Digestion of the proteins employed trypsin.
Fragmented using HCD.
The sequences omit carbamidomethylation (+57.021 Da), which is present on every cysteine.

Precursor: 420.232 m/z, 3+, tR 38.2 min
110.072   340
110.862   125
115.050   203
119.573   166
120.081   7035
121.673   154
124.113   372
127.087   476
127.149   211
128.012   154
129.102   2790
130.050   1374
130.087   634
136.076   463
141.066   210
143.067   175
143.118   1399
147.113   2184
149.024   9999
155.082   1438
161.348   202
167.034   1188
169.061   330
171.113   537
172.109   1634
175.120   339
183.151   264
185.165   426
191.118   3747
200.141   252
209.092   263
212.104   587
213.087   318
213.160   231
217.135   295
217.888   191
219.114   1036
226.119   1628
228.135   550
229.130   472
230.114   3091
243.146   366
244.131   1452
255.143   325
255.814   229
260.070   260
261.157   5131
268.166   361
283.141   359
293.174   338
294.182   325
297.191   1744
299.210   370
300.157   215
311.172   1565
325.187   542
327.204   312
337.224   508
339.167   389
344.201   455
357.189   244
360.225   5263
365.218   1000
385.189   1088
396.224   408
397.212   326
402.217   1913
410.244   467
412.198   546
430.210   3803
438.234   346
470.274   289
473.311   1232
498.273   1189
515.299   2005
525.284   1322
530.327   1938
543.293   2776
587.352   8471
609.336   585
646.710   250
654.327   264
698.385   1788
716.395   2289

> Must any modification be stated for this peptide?
The answer is no.

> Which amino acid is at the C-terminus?
K (lysine).

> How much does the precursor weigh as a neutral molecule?
By the relation M = (m/z − 1.00728) × 3, M is 1257.674 Da.

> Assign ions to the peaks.
y1 = 147.113, y2 = 261.157, y3 = 360.225, y4 = 473.311, y5 = 530.327, y6 = 587.352, y6++ = 294.182, y7 = 716.395, b2 = 219.114, b5 = 430.210, b6 = 543.293, y1-H2O = 129.102, y1-NH3 = 130.087, y2-H2O = 243.146, y2-NH3 = 244.131, y7-H2O = 698.385, b5-H2O = 412.198, b6-H2O = 525.284, b7-H2O = 654.327, a2 = 191.118, a5 = 402.217, a6 = 515.299, internal GG = 115.050, internal GP-CO = 127.087, internal GL-CO = 143.118, internal GP = 155.082, internal GL = 171.113, internal LV-CO = 185.165, internal GPG = 212.104, internal LV = 213.160, internal GGL = 228.135, internal PGL = 268.166, internal GLE = 300.157, internal GPGL = 325.187, internal LVN = 327.204, internal PGLE = 397.212, immonium F = 120.081

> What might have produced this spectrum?
AFGPGLEGGLVNK (confidence 0.99)

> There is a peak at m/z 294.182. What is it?
The annotation at m/z 294.182 is y6++, which stands for the last 6 residues (GGLVNK), charge 2+.

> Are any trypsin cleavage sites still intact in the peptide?
Count: 0.

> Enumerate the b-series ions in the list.
b2, b5 and b6.

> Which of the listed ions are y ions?
y1, y2, y3, y4, y5, y6 and y7.